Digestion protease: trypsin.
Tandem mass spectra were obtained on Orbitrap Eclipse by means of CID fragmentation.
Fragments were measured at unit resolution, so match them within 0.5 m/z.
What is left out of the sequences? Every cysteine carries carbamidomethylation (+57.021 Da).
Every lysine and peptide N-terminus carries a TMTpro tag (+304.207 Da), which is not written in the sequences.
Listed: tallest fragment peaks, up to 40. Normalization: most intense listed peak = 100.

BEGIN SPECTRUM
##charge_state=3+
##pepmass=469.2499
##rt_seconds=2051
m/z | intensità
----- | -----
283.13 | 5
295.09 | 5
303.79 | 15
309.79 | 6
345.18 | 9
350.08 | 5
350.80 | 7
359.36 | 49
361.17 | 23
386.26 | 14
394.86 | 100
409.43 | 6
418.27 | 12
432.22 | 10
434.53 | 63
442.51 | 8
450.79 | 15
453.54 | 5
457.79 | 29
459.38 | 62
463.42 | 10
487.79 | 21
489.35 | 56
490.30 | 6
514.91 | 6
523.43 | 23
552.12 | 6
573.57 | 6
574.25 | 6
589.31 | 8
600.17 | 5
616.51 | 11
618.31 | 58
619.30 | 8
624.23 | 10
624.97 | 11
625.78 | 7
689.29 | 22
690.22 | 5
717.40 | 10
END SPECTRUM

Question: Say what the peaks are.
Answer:
  361.17 y3
  432.22 y4
  489.35 y5
  618.31 y6
  309.79 y6^2
  689.29 y7
  345.18 y7^2
  418.27 b1
  589.31 b3
  717.40 b4
  359.36 b4^2
  394.86 b5^2
  459.38 b6^2
  487.79 b7^2
  523.43 b8^2
  616.51 b10^2
  463.42 parent-18^3
  490.30 y5 iso1
  619.30 y6 iso1
  690.22 y7 iso1

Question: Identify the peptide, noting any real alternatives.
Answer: IGNQAEGAGER, 0.99

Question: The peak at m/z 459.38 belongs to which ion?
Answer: The identity of the m/z 459.38 peak is b6^2: the first 6 residues (IGNQAE), charge 2+.

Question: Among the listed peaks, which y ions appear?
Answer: y3, y4, y5, y6 and y7.

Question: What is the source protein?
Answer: Poly(rC)-binding protein 4 (Pcbp4, P57724), residues 277 to 287.